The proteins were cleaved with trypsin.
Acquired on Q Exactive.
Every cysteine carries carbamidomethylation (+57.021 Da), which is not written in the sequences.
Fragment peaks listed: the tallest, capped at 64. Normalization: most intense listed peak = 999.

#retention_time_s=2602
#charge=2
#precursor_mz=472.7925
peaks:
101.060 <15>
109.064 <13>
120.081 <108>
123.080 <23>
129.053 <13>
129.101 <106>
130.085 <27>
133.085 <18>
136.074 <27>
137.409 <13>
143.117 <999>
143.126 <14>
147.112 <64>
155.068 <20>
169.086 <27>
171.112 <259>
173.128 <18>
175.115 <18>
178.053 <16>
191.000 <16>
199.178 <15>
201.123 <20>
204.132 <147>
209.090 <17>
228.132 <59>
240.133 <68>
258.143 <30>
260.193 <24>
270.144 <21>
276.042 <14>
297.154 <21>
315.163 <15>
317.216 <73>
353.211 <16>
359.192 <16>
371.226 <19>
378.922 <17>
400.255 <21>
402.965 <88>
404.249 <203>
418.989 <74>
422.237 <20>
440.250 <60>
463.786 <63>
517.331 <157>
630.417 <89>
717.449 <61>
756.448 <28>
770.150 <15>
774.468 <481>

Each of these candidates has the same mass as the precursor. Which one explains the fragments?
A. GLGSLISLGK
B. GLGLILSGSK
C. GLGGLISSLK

Final answer: A, GLGSLISLGK. The b and y ions that match come to 11 for A, 5 for B and 6 for C.

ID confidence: high, 99%
Matched peaks: a2 143.117; y8 774.468; b2 171.112; y4 404.249; y5 517.331; y2 204.132; y1-H2O 129.101; y6 630.417; y3 317.216; int. LGS-H2O 240.133; y1 147.112; prec-H2O^2+ 463.786; y7 717.449; b3 228.132; int. LGS 258.143; y8-H2O 756.448; y1-NH3 130.085; b4-H2O 297.154; int. SL 201.123; int. LGSL 371.226; int. SL-CO 173.128; b4 315.163